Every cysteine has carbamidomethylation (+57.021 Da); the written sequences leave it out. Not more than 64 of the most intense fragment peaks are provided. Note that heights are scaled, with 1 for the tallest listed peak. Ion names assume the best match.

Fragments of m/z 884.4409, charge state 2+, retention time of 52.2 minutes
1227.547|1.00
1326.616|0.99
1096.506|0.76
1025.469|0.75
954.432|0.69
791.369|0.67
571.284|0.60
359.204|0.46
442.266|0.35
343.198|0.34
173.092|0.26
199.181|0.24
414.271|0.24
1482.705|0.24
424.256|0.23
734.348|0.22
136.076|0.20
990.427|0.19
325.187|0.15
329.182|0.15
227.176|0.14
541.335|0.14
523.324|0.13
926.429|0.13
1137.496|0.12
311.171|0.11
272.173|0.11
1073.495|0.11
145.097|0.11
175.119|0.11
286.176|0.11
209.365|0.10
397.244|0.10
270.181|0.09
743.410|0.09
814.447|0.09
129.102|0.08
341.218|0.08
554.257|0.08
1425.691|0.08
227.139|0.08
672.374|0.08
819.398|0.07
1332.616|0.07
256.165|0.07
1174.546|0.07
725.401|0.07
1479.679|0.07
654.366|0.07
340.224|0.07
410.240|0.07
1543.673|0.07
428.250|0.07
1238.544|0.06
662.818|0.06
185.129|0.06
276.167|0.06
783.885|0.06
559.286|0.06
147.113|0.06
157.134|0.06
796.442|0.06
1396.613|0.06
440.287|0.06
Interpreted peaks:
  175.119 y1 +R
  272.173 y2 +P
  359.204 y3 +S
  571.284 y5 +PD
  734.348 y6 +Y
  791.369 y7 +G
  954.432 y8 +Y
  1025.469 y9 +A
  1096.506 y10 +A
  1227.547 y11 +M
  1326.616 y12 +V
  1425.691 y13 +V
  1482.705 y14 +G
  173.092 b2 +TA
  286.176 b3 +L
  343.198 b4 +G
  442.266 b5 +V
  541.335 b6 +V
  672.374 b7 +M
  743.410 b8 +A
  814.447 b9 +A
  554.257 y5-NH3
  325.187 b4-H2O
  424.256 b5-H2O
  523.324 b6-H2O
  654.366 b7-H2O
  725.401 b8-H2O
  796.442 b9-H2O
  145.097 a2
  414.271 a5
  157.134 AL-CO internal
  185.129 AL internal
  256.165 GVV internal
  270.181 LGV internal
  341.218 ALGV internal
  136.076 imm. Y
Peptide call: TALGVVMAAYGYPDSPR 99%
Modifications: none
Molecular formula: C79H122N20O24S
Explained intensity: 79%
From protein: Phosphoribosylamine--glycine ligase (purD, Q0KD60)
Location: 328-344
Stretches of unproven order: T1-A2, P13-D14

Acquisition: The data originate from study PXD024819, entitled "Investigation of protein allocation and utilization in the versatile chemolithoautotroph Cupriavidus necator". The sample is from Cupriavidus necator H16. Sample conditions: strain: H16 (DSM 428); genome: GCA_000009285.2; material: whole cells; setting: chemostat steady state; medium: minimal medium, ammonium limitation (fructose carbon source); dilution rate: 0.20 per hour. Digestion protease: trypsin. Instrument: Q Exactive HF, HCD.